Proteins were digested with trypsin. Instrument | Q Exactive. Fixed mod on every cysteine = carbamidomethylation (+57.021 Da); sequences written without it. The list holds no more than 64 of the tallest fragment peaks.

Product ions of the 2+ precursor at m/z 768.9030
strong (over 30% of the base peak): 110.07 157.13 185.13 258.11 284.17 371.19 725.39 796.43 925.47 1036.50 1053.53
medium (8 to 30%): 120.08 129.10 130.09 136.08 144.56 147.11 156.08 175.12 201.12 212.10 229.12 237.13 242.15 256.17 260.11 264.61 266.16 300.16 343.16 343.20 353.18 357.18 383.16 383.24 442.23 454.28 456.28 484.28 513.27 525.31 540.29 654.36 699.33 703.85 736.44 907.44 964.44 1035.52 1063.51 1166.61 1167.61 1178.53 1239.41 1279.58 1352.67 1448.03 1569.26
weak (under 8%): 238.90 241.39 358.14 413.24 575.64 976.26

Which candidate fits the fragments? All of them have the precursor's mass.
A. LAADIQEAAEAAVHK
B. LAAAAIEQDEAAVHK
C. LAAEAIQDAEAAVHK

A, i.e. LAADIQEAAEAAVHK.

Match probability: 99%
Peak identities:
110.07,Imm-H
129.10,y1-18
130.09,y1-17
147.11,y1
157.13,a2
185.13,b2
201.12,DI-28 internal
229.12,DI internal
237.13,VH internal
242.15,IQ internal
256.17,b3
258.11,QE internal
266.16,y2-18
284.17,y2
300.16,ADI internal
343.16,AAEA internal
343.20,a4
353.18,b4-18
357.18,DIQ internal
371.19,b4
383.24,y3
442.23,IQEA internal
454.28,y4
456.28,a5
484.28,b5
525.31,y5
654.36,y6
703.85,y14-17^2
725.39,y7
796.43,y8
925.47,y9
1035.52,y10-18
1036.50,y10-17
1053.53,y10
1166.61,y11
1167.61,y11 isotope
1352.67,y13